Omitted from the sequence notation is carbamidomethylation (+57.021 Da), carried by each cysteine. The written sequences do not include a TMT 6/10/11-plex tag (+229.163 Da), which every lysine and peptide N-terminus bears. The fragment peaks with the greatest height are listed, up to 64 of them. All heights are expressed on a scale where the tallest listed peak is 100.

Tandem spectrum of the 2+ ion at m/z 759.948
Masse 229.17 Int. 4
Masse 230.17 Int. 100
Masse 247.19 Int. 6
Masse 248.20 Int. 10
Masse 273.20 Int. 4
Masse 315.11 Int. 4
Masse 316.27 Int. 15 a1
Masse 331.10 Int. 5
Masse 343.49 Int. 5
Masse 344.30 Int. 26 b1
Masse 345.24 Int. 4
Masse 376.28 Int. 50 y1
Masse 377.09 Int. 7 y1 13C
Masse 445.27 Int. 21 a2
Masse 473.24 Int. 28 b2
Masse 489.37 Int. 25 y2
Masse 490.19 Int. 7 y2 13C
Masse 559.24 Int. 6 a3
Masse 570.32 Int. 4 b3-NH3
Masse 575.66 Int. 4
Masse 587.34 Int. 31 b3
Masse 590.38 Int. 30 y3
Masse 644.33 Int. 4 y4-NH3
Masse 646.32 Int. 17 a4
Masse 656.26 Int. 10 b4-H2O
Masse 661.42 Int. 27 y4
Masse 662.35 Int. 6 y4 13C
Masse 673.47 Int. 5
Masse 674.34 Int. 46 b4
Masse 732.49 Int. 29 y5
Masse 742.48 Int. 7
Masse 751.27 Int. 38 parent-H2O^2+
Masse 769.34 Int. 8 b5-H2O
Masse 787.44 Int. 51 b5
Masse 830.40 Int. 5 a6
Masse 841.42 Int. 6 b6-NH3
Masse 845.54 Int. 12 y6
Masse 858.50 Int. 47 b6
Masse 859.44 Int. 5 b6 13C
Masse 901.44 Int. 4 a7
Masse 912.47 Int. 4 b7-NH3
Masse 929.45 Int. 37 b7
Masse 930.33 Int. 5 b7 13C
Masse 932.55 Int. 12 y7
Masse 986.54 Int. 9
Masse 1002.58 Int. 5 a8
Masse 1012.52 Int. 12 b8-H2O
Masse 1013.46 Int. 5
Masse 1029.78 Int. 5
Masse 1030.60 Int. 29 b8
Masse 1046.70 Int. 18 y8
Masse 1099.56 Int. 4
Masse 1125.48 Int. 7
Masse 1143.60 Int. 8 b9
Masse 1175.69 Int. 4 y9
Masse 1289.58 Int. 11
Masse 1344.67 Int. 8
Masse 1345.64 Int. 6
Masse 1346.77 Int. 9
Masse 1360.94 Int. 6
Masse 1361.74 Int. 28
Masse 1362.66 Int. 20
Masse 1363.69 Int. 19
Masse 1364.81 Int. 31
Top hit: NENSLAATLK
Certainty: 99%
Elemental formula: C60[13C]8H117N15[15N]2O21; Calculated mass: 1517.8819 Da; Explained intensity: 68%; Bond coverage: 9 of 9; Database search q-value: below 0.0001; Protein's organism: Mus musculus; Stretches of unproven order: none

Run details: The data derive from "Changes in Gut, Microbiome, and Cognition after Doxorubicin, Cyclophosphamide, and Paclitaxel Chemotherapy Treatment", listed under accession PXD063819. Sample origin: Mus musculus. Mice were treated with chemotherapy (doxorubicin, cyclophosphamide and paclitaxel) to relate intestinal inflammation, gut microbiome changes and cognitive changes. Proteins were quantified in one TMT multiplex combining treated and control samples, split into basic-pH super-fractions. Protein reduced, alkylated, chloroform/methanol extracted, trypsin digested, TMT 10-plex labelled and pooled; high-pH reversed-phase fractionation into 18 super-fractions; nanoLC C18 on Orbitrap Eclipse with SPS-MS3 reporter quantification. Proteins were proteolysed with trypsin. The mass spectrometer was Orbitrap Eclipse. Fragment tolerance: 0.5 m/z.